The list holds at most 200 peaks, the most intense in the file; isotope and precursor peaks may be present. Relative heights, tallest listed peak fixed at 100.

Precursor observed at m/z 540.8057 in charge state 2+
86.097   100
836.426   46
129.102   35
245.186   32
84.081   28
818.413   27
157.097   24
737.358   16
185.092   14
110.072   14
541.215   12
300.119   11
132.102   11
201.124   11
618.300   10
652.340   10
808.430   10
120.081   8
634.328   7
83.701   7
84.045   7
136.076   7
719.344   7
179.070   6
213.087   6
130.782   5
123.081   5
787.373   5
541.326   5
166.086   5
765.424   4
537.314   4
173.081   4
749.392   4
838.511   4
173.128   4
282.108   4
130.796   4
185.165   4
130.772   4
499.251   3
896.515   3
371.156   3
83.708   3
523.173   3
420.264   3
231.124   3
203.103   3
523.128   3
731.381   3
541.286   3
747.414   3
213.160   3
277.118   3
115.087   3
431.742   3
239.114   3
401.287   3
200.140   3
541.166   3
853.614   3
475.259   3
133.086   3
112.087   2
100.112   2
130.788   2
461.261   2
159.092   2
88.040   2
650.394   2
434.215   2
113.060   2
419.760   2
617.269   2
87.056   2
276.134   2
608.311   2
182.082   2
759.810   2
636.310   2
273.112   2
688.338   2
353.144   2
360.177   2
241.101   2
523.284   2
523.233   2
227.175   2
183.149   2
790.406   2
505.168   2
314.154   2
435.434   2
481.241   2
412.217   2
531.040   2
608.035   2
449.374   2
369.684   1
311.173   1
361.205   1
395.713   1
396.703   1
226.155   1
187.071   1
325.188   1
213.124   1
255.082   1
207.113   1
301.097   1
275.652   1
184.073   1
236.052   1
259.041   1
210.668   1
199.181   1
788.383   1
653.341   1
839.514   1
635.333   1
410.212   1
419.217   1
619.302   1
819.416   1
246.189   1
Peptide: SPDAKHTVIL
Certainty: firm, 99%
Mass error: -0.6 ppm
Organism: Homo sapiens
Residues the ladder does not order: S1-P2
Assigned peaks: imm K-NH3 at 84.081, imm L/I at 86.097, imm D at 88.040, imm H at 110.072, y1+ at 132.102, a2+ at 157.097, internal-TV-CO at 173.128, b2+ at 185.092, internal-VI-CO at 185.165, internal-DA at 187.071, internal-AK at 200.140, internal-TV at 201.124, internal-PD at 213.087, internal-VI at 213.160, y2-H2O+ at 227.175, internal-HT at 239.114, y2+ at 245.186, y2+ isotope at 246.189, b3-H2O+ at 282.108, b3+ at 300.119, b4-H2O+ at 353.144, b7-H2O++ at 360.177, b4+ at 371.156, internal-PDAK at 412.217, b9++ at 475.259, b5-H2O+ at 481.241, b5+ at 499.251, a6+ at 608.311, b6-H2O+ at 618.300, b6-H2O+ isotope at 619.302, b6+ at 636.310, b7-H2O+ at 719.344, b7+ at 737.358, a8+ at 808.430, b8-H2O+ at 818.413, b8-H2O+ isotope at 819.416, b8+ at 836.426, y8+ at 896.515

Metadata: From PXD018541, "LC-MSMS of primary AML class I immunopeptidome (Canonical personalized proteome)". The material is from Homo sapiens. Experimental condition: material: leukemic blasts; clinical group: acute myeloid leukemia; extract: MHC class I peptides. No protease was used to prepare these peptides. Spectrometer: Q Exactive HF.